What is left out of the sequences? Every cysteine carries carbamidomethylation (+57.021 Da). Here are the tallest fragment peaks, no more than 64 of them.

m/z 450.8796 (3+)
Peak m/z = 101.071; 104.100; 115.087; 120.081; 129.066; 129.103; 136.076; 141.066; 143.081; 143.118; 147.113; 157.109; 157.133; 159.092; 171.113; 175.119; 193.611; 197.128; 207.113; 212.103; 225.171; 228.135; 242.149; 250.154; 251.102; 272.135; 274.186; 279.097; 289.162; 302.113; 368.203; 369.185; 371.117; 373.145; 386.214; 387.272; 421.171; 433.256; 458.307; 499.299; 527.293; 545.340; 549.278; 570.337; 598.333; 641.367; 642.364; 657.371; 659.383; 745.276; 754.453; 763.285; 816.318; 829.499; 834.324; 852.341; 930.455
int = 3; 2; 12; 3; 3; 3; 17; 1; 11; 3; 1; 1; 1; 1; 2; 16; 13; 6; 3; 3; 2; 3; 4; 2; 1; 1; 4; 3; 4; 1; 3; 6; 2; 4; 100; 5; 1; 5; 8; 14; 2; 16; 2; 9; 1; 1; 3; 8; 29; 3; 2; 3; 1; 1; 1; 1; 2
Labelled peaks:
175.119	y1
289.162	y2
386.214	y3
193.611	y3^2+
499.299	y4
250.154	y4^2+
570.337	y5
657.371	y6
930.455	y9
143.081	b2
421.171	b4
852.341	b9
157.109	y1-18
272.135	y2-17
368.203	y3-18
369.185	y3-17
763.285	b8-18
834.324	b9-18
115.087	a2
212.103	int PN
251.102	int YD-28
279.097	int YD
136.076	Imm-Y
Best candidate: AAYDN(+0.98)GTSAIPNR - 95%
Formula: C56H87N17O22
Error: -3.1 ppm
Share of listed intensity explained: 63%
Cleavages seen: 8 of 12
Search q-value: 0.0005

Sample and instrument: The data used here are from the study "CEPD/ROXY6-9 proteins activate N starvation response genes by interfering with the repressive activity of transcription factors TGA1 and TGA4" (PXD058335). The analysed material came from Arabidopsis thaliana. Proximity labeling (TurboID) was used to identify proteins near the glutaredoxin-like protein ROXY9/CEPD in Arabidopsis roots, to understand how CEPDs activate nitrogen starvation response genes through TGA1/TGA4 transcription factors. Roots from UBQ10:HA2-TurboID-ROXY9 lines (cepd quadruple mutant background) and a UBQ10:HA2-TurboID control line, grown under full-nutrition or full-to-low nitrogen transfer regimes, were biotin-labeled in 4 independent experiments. Sample conditions: strain: Col-0; material: root; treatment: biotin 150 µM, 1 h; extract: streptavidin pull-down of biotinylated proteins. The digest was prepared with trypsin. Acquired on Q Exactive HF. Charge deconvolution was applied to those fragments whose charge was readable.